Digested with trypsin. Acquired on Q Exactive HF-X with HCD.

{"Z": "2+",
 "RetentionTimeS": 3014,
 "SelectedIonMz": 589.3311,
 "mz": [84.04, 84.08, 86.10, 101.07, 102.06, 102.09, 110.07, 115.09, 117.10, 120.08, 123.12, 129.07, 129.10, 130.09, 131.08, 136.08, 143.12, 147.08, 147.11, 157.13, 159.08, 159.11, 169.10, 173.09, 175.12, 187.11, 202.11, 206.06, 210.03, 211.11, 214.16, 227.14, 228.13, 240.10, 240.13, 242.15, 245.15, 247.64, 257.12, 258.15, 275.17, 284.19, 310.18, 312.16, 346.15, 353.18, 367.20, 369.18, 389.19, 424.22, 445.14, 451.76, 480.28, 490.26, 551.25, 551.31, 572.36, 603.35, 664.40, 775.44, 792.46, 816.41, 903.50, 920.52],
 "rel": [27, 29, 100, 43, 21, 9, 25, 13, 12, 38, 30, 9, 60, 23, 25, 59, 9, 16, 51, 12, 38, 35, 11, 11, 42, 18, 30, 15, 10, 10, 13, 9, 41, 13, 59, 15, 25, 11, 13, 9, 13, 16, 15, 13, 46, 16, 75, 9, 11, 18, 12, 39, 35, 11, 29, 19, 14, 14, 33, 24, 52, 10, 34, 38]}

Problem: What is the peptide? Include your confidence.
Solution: ASVQQLAIGYK (0.99)

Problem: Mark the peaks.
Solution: {"Q-NH3 immonium": 84.04, "K-NH3 immonium": 84.08, "L/I immonium": 86.10, "Q immonium": 101.07, "y1-H2O": 129.10, "y1-NH3": 130.09, "a2": 131.08, "Y immonium": 136.08, "y1": 147.11, "b2": 159.08, "internal SV-CO": 159.11, "internal SV-H2O": 169.10, "internal SV": 187.11, "internal QL-CO": 214.16, "internal VQ": 228.13, "b3-H2O": 240.13, "internal QL": 242.15, "internal QQ": 257.12, "b3": 258.15, "y2": 310.18, "y3": 367.20, "y4": 480.28, "y5": 551.31, "y6": 664.40, "y7-NH3": 775.44, "y7": 792.46, "y8-NH3": 903.50, "y8": 920.52}

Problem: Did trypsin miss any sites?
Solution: None present.